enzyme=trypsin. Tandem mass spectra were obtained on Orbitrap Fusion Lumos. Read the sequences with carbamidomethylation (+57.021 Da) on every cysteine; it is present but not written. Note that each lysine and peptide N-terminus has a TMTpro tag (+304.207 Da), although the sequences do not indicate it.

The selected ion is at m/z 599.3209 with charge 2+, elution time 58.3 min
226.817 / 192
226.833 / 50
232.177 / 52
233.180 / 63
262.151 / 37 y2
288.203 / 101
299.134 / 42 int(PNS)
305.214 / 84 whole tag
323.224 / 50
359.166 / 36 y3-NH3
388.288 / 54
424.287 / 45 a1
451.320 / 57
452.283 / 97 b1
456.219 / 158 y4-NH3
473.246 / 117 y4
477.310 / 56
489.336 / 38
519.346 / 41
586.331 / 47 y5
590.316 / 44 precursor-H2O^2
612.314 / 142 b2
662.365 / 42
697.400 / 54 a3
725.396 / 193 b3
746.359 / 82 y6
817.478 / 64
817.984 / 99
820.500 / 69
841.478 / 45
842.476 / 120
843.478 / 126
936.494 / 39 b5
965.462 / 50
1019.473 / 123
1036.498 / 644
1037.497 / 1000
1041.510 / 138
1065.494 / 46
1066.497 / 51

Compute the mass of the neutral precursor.
(m/z − 1.00728) × 2 = 1196.627 Da.

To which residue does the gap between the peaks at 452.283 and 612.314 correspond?
Gap: 160.031 | Match: cysteine (C) with carbamidomethylation | Residue mass: 160.031

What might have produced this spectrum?
FCLPNSR (prob. 95%)